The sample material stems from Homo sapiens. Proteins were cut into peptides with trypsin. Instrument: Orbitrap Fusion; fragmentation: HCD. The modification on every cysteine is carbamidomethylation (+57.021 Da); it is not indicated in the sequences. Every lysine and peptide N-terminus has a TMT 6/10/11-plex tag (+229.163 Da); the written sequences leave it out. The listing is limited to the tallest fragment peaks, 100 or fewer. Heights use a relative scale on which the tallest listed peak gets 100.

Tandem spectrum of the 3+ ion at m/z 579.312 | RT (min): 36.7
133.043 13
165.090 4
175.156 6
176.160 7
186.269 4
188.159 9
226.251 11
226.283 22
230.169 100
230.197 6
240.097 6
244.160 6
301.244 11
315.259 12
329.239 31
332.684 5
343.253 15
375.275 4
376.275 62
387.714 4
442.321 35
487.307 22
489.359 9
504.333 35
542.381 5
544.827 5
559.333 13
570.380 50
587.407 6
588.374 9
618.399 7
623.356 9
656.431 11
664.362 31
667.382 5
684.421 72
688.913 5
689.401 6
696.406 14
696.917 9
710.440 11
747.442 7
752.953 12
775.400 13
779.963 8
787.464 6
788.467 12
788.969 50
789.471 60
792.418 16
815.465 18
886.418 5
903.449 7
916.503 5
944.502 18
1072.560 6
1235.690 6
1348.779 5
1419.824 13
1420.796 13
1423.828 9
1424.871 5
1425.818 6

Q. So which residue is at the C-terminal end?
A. Lysine, i.e. K.

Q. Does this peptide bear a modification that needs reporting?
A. None.

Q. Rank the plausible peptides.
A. VLQNMEQCQK
Estimated confidence: 99%
Lower-ranked matches: none in contention

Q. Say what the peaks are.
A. 230.169 is whole tag; 684.421 is b4; 376.275 is y1; 570.380 is b3; 442.321 is b2; 504.333 is y2; 329.239 is b1; 664.362 is y3; 487.307 is y2-17; 944.502 is b6; 815.465 is b5; 792.418 is y4; 133.043 is imm. C(cam); 775.400 is y4-17; 656.431 is a4; 301.244 is a1; 903.449 is y5-18; 787.464 is a5; 1072.560 is b7; 244.160 is y2-17^2; 332.684 is y3^2; 916.503 is a6; 542.381 is a3

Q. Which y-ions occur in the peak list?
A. y1, y2, y3 and y4.